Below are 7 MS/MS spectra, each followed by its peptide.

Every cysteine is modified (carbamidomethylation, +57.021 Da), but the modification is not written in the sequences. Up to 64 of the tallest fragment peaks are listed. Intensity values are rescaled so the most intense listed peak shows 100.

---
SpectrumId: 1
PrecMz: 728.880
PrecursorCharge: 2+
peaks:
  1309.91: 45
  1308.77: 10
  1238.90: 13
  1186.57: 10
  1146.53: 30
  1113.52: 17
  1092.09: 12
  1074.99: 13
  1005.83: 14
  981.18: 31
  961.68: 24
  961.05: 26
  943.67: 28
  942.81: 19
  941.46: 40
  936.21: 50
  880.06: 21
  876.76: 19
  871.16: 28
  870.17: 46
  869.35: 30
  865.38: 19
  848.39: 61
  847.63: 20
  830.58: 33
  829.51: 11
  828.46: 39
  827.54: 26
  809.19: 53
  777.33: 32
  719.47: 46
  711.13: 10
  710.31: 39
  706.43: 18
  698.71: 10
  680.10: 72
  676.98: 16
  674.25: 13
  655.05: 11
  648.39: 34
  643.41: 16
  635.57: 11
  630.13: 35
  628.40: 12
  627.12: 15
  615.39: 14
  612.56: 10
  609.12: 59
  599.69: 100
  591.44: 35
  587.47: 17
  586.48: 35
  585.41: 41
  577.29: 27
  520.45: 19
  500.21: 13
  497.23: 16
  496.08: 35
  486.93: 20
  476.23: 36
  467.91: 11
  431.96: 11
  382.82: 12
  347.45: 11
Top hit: [-17.0265]-QASLILAEATEEAK
Est. probability: 0.99
Mods: cyclisation to pyroglutamate on the N-terminus; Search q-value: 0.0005
Peaks accounted for: y(4) 476.23; y(5) +T 577.29; y(6) +A 648.39; y(7) +E 777.33; y(8) +A 848.39; b(4) 382.82; b(5) +I 496.08; b(6) +L 609.12; b(7) +A 680.10; b(8) +E 809.19; b(10) +AT 981.18; prec-18(2+) 719.47; b(5)+i 497.23

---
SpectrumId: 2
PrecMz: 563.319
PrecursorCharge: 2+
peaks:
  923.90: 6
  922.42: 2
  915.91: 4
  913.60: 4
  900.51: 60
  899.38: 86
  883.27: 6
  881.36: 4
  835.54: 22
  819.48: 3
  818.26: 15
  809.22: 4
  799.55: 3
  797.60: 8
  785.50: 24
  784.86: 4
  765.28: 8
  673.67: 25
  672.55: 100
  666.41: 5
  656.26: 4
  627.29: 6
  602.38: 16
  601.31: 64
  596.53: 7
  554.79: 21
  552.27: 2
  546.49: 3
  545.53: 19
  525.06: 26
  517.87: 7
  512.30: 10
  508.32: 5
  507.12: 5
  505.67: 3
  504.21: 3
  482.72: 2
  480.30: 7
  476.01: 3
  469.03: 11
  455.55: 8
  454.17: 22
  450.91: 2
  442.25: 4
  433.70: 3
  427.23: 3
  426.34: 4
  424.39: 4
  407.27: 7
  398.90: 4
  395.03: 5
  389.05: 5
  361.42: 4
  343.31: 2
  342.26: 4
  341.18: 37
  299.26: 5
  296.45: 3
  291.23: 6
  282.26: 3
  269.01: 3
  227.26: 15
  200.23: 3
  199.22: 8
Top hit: LLNLAFYSGK
Est. probability: 0.99
Mods: none; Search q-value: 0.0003
Peaks accounted for: y(3) +SGK 291.23; y(5) +FY 601.31; y(7) +LA 785.50; y(8) +N 899.38; b(2) +LL 227.26; b(3) +N 341.18; b(7) 835.54; b(8) +S 922.42; a(2) 199.22; a(4) 426.34; y(4) or b(4) 454.17; y(6) or b(6) 672.55; y(5)+i 602.38; y(8)+i 900.51

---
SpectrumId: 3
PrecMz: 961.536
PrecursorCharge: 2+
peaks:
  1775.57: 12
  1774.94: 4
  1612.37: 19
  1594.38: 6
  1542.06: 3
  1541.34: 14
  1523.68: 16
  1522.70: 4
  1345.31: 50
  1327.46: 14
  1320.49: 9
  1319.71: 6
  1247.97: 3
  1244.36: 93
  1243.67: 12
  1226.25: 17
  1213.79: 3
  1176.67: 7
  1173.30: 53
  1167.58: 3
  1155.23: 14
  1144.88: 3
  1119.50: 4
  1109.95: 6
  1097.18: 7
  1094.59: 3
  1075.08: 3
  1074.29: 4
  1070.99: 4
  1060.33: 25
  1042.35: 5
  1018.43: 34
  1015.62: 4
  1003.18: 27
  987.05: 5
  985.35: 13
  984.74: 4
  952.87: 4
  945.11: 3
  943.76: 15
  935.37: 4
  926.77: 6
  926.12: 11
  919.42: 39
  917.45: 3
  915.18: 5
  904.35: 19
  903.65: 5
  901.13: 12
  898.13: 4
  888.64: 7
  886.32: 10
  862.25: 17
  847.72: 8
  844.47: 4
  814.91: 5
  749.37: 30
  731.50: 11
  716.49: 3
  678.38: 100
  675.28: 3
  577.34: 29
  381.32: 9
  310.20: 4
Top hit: VLTDFVASAVGIATPVAYK
Est. probability: 0.99
Mods: none; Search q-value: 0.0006
Peaks accounted for: y(2) +YK 310.20; y(5) +PVA 577.34; y(6) +T 678.38; y(7) +A 749.37; y(8) +I 862.25; y(9) +G 919.42; y(10) +V 1018.43; b(6) 675.28; b(9) +ASA 904.35; b(10) +V 1003.18; b(11) +G 1060.33; b(12) +I 1173.30; b(13) +A 1244.36; b(14) +T 1345.31; b(18) 1775.57; b(9)-18 886.32; b(10)-18 985.35; b(11)-18 1042.35; b(12)-18 1155.23; b(14)-18 1327.46; b(16)-18 1523.68

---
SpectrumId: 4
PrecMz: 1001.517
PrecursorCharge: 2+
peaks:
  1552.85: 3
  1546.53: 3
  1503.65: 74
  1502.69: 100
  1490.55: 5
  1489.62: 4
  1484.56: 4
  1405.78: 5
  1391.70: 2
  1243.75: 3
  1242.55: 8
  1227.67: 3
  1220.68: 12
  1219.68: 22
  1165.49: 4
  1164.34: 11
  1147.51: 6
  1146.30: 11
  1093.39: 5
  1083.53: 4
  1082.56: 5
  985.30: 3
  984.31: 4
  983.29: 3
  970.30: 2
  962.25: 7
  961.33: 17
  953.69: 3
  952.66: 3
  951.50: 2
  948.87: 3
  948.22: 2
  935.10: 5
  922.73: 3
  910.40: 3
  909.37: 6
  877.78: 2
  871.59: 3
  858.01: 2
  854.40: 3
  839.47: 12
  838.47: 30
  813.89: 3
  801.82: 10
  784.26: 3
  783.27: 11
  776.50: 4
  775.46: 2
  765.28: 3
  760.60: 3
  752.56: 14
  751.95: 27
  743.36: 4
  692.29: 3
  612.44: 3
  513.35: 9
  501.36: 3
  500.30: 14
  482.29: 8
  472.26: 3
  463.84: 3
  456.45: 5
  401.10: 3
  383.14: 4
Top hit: SSILVPGEPEAFYVGPPSR
Est. probability: 0.99
Mods: none; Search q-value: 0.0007
Peaks accounted for: y(4) 456.45; y(5) +G 513.35; y(6) +V 612.44; y(7) +Y 775.46; y(8) +F 922.73; y(11) +PEA 1219.68; y(13) +GE 1405.78; y(14) +P 1502.69; y(14)(2+) 751.95; y(15)(2+) +V 801.82; y(16)(2+) +L 858.01; b(4) 401.10; b(5) +V 500.30; b(8) +PGE 783.27; b(12) 1227.67; b(5)-18 482.29; a(5) 472.26; b(5)+i 501.36; b(8)+i 784.26; y(11)+i 1220.68; y(14)+i 1503.65

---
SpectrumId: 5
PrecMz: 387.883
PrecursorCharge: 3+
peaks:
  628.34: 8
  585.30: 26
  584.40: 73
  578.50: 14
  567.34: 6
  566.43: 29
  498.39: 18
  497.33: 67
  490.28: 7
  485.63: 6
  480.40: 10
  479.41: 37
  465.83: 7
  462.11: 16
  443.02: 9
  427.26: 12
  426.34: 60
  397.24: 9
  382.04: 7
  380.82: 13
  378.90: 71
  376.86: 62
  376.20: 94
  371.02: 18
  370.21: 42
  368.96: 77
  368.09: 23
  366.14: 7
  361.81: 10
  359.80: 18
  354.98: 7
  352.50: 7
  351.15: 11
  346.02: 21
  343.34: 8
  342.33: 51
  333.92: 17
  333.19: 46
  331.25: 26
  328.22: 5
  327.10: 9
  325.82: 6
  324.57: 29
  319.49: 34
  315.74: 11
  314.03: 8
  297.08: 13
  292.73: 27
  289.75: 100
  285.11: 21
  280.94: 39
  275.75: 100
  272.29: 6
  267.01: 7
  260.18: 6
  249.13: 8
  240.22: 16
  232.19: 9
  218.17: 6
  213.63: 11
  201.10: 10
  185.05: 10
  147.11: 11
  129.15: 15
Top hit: KRGHVSAGHGR
Est. probability: 0.99
Mods: none; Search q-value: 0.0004
Peaks accounted for: y(2) +GR 232.19; y(4) +GH 426.34; y(5) +A 497.33; y(5)(2+) 249.13; y(6) +S 584.40; y(6)(2+) 292.73; b(4) 479.41; b(5) +V 578.50; b(5)(2+) 289.75; b(6)(2+) +S 333.19; b(7)(2+) +A 368.96; b(8)(2+) +G 397.24; b(9)(2+) +H 465.83; b(5)-18(2+) 280.94; b(3) or y(7)(2+) 342.33; y(4)+i 427.26; b(4)+i 480.40; y(5)+i 498.39; y(6)+i 585.30

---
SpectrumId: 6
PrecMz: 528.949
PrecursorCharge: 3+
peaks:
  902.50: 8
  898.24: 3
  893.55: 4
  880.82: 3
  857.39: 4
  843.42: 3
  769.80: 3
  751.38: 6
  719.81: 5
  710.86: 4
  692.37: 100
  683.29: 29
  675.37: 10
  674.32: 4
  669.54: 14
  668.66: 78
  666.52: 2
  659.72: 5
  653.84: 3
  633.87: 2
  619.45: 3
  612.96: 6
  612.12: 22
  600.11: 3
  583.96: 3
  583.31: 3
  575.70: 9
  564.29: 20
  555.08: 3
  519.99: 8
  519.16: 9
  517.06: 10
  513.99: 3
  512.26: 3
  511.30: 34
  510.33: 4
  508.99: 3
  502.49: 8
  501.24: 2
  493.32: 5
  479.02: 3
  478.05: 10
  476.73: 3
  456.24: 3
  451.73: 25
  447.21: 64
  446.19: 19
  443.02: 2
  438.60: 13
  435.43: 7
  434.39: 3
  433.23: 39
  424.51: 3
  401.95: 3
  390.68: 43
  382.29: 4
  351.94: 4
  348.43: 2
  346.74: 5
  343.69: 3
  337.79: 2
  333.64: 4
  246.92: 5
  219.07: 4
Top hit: LRGELNPLQESSGGK
Est. probability: 0.99
Mods: none; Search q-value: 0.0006
Peaks accounted for: y(6) 564.29; y(7) +Q 692.37; y(7)(2+) 346.74; y(9) +PL 902.50; y(9)(2+) 451.73; b(4) 456.24; b(6) +LN 683.29; b(7)(2+) +P 390.68; b(8) +L 893.55; b(8)(2+) 447.21; b(9)(2+) +Q 511.30; b(10)(2+) +E 575.70; b(11)(2+) +S 619.45; y(7)-17 675.37; b(8)-18(2+) or b(8)-17(2+) 438.60

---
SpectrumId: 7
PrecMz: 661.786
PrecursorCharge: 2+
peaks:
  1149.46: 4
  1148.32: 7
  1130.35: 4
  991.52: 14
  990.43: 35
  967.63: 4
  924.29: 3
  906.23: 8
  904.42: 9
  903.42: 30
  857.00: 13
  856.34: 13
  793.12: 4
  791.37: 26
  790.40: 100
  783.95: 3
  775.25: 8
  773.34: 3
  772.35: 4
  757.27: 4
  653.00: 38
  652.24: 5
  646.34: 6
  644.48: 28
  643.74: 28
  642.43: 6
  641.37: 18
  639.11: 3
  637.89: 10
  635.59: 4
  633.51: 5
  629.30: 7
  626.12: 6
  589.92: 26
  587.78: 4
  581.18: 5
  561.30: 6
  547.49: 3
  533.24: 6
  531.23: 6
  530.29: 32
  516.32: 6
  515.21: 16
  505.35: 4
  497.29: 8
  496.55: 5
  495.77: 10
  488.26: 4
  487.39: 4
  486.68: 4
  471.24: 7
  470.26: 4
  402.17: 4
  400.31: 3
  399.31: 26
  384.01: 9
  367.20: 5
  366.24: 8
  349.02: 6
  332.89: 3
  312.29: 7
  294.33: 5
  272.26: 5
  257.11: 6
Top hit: GSGMSIMEMSHR
Est. probability: 0.99
Mods: none; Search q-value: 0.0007
Peaks accounted for: y(2) +HR 312.29; y(3) +S 399.31; y(4) +M 530.29; y(6) +ME 790.40; y(7) +I 903.42; y(8) +S 990.43; y(8)(2+) 495.77; y(9)(2+) +M 561.30; y(10)(2+) +G 589.92; b(6) 533.24; y(5)-18 641.37; y(6)-18 772.35; b(5)-18 402.17; b(6)-18 515.21; b(7)-18 646.34; b(8)-18 775.25; prec-18(2+) 653.00; y(3)+i 400.31; b(6)-18+i 516.32; y(4)+i 531.23; y(5)-18+i 642.43; y(6)+i 791.37; y(7)+i 904.42; y(8)+i 991.52

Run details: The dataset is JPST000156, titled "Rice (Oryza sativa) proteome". Organism of origin: Oryza sativa. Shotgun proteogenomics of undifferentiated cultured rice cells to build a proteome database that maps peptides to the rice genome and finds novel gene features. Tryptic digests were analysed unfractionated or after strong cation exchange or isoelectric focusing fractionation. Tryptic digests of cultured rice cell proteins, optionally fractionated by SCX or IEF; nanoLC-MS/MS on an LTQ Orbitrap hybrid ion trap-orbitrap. Proteolysis: trypsin. Mass spectrometer: LTQ Orbitrap. Fragments were measured at unit resolution, so match them within 0.5 m/z.